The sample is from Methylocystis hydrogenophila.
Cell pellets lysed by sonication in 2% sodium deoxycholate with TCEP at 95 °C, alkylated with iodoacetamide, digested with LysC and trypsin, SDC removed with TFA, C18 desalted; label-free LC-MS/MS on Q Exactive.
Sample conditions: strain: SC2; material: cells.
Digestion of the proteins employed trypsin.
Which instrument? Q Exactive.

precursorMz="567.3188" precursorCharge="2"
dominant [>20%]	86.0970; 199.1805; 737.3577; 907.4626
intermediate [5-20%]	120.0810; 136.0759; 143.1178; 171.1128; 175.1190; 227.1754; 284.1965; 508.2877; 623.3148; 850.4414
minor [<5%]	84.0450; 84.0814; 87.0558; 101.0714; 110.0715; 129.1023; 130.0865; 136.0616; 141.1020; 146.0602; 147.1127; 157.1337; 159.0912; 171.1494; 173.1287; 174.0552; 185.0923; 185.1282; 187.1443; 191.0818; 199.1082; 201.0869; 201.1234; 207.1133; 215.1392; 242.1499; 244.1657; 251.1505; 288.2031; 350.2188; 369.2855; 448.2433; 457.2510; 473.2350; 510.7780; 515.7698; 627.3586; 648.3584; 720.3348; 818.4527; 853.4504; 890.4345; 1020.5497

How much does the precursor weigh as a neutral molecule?
1132.623 Da, obtained as 2 × (m/z − 1.00728).

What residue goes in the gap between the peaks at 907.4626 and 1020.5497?
The match is leucine or isoleucine (L/I): gap 113.0871, residue mass 113.0841.

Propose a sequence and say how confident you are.
LIGINDGYLR
Certainty: 0.99

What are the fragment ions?
86.10 Imm-L/I, 87.06 Imm-N, 136.08 Imm-Y, 143.12 int IG-CO, 171.11 int IG, 175.12 y1, 199.18 a2, 227.18 b2, 284.20 b3, 288.20 y2, 508.29 y4, 510.78 y9²⁺, 623.31 y5, 720.33 y6-NH3, 737.36 y6, 850.44 y7, 890.43 y8-NH3, 907.46 y8, 1020.55 y9

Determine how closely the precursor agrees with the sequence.
The calculated m/z equals 567.3193; accordingly, the error equals -0.9 ppm.